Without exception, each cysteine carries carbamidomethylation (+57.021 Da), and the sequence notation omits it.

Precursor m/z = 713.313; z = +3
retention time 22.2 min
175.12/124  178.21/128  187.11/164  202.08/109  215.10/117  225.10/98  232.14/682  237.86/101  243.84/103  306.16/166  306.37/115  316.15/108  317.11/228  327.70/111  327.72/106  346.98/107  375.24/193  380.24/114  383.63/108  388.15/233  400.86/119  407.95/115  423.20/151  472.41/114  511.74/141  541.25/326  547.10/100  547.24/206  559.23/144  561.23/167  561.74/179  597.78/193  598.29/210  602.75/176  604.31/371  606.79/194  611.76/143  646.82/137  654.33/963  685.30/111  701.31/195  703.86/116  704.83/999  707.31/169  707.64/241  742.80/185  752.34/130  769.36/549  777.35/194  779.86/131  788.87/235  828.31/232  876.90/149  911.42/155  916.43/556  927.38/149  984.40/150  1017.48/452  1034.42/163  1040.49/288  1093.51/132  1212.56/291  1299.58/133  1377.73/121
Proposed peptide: SGGDASSHEVGHTFDLGHDGR [very high, 99%]
Calculated mass: 2136.9209 Da | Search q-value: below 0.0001 | Stretches of unproven order: S1-G3, H8-E9, G17-D19
Annotation: y6 = 654.33, y2 = 232.14, y8 = 916.43, y7 = 769.36, y9 = 1017.48, y5 = 541.25, precursor-NH3^3 = 707.64, y14^2 = 788.87, b5 = 388.15, b9 = 828.31, b4 = 317.11, b15^2 = 742.80, b13-H2O^2 = 602.75, precursor-H2O^3 = 707.31, b12^2 = 561.23, y17^2 = 911.42, HEVG internal = 423.20, b11 = 984.40, b10 = 927.38, b13^2 = 611.76, y14-H2O^2 = 779.86, y7-NH3 = 752.34, y1 = 175.12, b3 = 202.08, SH internal = 225.10

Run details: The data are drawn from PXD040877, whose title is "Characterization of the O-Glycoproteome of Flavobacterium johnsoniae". Biological source: Flavobacterium johnsoniae UW101. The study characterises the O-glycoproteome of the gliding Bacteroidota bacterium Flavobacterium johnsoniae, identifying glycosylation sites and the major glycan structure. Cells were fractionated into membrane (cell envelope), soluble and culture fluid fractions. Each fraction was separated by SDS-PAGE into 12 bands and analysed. Conditions of this sample: strain: UW101; extract: SDS-PAGE gel bands, trypsin digest. enzyme=trypsin. Which instrument? Orbitrap Fusion Lumos.